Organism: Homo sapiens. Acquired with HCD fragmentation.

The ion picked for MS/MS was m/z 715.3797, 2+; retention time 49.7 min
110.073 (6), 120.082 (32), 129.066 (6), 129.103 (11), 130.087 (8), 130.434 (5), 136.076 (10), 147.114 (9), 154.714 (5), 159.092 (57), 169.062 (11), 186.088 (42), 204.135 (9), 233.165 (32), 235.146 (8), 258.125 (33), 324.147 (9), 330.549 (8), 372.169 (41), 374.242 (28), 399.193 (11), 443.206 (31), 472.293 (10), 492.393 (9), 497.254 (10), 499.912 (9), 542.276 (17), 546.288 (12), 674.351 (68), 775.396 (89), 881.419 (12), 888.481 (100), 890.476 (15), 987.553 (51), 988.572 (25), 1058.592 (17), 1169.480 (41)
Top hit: GQWAVITGAGDGIGK
Posterior probability: 99%
Lower-ranked matches: -
Modifications: none; Calculated monoisotopic mass: 1428.7361 Da; Cleavages seen: 10 of 14; Residues the ladder does not order: G1-Q2, G8-A9, G10-D11, G12-I13
Ion assignments:
- 147.114: y1
- 204.135: y2
- 374.242: y4
- 546.288: y6
- 674.351: y8
- 775.396: y9
- 888.481: y10
- 987.553: y11
- 1058.592: y12
- 186.088: b2
- 372.169: b3
- 443.206: b4
- 542.276: b5
- 129.103: y1-H2O
- 130.087: y1-NH3
- 169.062: b2-NH3
- 129.066: int GA
- 258.125: int WA
- 159.092: imm(W)